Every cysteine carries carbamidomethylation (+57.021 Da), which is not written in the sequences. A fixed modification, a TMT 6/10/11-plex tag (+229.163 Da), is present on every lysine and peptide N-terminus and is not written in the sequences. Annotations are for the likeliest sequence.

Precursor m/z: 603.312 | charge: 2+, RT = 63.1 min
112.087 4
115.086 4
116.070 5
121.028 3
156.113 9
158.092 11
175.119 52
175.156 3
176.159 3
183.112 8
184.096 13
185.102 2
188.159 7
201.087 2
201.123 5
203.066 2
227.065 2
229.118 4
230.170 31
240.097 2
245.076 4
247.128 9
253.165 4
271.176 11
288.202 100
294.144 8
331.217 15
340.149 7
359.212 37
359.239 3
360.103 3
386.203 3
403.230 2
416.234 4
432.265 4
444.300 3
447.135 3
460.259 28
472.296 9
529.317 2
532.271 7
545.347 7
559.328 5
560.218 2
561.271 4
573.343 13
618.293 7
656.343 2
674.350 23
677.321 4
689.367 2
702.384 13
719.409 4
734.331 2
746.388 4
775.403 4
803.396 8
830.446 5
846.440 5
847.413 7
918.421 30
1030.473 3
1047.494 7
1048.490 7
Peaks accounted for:
  112.087 imm R-NH3
  158.092 y1-NH3
  175.119 y1
  183.112 internal-LS-H2O
  201.123 internal-LS
  203.066 internal-SD
  227.065 internal-DE-H2O
  229.118 internal-DI
  230.170 intact tag
  245.076 internal-DE
  271.176 y2-NH3
  288.202 y2
  331.217 a1
  359.212 b1
  360.103 internal-DED
  386.203 y3-NH3
  403.230 y3
  444.300 a2
  447.135 internal-SDED
  472.296 b2
  532.271 y4
  559.328 b3
  656.343 b4-H2O
  674.350 b4
  734.331 y6
  775.403 a5
  803.396 b5
  847.413 y7
  918.421 b6
Call: ELSDEDIR, 0.99
Modifications: only the fixed ones; Chemical formula: C47[13C]4H85N12[15N]O20; Backbone bonds with an ion: 7 of 7; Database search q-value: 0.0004

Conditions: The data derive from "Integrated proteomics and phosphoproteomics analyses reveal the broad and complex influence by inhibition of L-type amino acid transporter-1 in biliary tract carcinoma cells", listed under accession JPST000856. Organism: Homo sapiens. Conditions of this sample: strain: KKU-100; material: biliary tract cancer cells; extract: whole proteome. Enzyme used for proteolysis: trypsin. Acquired on Q Exactive.